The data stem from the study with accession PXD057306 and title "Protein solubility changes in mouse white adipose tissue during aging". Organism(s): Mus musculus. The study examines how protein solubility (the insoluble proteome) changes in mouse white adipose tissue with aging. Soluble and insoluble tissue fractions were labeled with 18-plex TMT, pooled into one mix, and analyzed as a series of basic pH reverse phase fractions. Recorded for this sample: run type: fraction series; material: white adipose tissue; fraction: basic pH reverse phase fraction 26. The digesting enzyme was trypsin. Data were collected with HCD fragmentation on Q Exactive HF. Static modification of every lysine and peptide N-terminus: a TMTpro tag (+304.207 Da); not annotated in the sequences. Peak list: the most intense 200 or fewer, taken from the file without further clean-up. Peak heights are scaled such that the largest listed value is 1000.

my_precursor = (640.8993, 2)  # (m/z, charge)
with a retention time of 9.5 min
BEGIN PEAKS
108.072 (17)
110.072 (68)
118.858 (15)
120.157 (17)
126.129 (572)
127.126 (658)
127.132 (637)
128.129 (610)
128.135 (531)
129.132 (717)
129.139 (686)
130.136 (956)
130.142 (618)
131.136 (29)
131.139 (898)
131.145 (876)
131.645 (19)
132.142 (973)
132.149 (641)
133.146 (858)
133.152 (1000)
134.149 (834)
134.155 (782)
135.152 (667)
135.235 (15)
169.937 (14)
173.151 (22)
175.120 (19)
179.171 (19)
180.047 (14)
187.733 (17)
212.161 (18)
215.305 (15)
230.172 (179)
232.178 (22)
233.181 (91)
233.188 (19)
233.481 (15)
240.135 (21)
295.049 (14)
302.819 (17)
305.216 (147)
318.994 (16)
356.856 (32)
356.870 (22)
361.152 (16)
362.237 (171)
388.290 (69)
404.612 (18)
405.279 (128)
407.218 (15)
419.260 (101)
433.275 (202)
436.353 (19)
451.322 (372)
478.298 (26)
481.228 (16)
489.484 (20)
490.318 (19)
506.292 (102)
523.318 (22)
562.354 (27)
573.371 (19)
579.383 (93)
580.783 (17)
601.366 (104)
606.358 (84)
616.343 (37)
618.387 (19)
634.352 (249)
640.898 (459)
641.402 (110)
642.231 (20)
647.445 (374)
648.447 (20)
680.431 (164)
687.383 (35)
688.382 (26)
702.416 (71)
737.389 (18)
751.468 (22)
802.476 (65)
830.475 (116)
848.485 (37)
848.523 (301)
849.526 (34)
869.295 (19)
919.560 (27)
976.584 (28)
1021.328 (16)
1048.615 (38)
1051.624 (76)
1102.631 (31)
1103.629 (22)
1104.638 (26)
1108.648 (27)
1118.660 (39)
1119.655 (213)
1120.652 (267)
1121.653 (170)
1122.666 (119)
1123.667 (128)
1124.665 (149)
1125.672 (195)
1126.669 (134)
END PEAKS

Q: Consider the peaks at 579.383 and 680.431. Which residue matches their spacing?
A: It works out to 101.048, which fits threonine (T) (residue mass 101.048).

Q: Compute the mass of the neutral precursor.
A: 1279.784 Da, i.e. (m/z − 1.00728) × 2.

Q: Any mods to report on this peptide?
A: No, there is none to report.

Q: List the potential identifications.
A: {"GAPATQK": "99%"}

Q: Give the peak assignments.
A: 126.129 [tag reporter], 127.126 [tag reporter], 127.132 [tag reporter], 128.129 [tag reporter], 128.135 [tag reporter], 129.132 [tag reporter], 129.139 [tag reporter], 130.136 [tag reporter], 130.142 [tag reporter], 131.136 [tag reporter], 131.139 [tag reporter], 131.145 [tag reporter], 132.142 [tag reporter], 132.149 [tag reporter], 133.146 [tag reporter], 133.152 [tag reporter], 134.149 [tag reporter], 134.155 [tag reporter], 135.152 [tag reporter], 240.135 [APA internal], 305.216 [tag ion], 362.237 [b1], 405.279 [a2], 433.275 [b2], 451.322 [y1], 562.354 [y2-NH3], 573.371 [a4], 579.383 [y2], 601.366 [b4], 640.898 [precursor++], 641.402 [precursor++ isotope], 680.431 [y3], 702.416 [b5], 751.468 [y4], 802.476 [a6], 830.475 [b6], 848.523 [y5], 849.526 [y5 isotope], 919.560 [y6]

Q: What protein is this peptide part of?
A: Sialidase-3 (Neu3, Q9JMH7), residues 300 to 306.

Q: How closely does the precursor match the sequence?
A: We calculate m/z 640.8945, so the error is +7.4 ppm.

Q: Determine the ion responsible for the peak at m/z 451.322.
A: The signal at m/z 451.322 is annotated y1: the last residue (K), charge 1+.